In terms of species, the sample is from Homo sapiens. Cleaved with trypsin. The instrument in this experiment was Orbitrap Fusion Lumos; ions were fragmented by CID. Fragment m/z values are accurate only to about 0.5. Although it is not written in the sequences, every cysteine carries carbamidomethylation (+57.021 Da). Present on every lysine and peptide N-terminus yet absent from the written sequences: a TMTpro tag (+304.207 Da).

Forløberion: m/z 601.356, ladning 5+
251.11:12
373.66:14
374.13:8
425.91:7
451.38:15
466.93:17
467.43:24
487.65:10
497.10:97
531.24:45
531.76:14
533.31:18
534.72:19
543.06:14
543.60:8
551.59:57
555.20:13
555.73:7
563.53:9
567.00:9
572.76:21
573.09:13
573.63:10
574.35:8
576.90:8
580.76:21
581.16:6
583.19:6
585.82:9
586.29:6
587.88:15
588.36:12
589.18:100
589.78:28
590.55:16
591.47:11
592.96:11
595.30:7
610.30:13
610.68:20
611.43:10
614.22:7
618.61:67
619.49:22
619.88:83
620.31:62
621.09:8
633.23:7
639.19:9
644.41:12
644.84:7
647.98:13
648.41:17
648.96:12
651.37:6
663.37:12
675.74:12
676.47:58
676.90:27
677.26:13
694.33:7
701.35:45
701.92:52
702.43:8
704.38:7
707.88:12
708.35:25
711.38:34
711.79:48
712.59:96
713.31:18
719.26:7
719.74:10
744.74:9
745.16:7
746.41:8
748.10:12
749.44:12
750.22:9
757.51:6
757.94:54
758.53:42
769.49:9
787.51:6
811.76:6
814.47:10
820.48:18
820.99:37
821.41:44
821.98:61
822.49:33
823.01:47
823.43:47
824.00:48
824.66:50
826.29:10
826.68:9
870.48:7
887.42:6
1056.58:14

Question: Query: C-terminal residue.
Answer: The residue is arginine (R).

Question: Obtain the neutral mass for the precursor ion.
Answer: M = (m/z − 1.00728) × 5 = 3001.744 Da.

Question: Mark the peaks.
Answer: y6++ at 531.24, y9++ +NLI at 701.35, y10++ +I at 757.94, y11++ +H at 826.29, y16+++ at 824.00, b4 at 676.90, b5++ +K at 555.20, b8++ +ELH at 744.74, b3 or b6++ at 619.88

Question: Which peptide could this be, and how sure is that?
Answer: LDSGKELHINLIPNKQDR
Certainty: 0.99

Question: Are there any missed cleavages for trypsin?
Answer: 2; cleavage was missed after K5 and K15.

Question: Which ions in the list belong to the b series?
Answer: b4, b5 and b8.

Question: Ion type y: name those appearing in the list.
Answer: y6, y9, y10, y11 and y16.

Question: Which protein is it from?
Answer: Heat shock protein HSP 90-alpha (HSP90AA1, P07900), residues 70 to 87.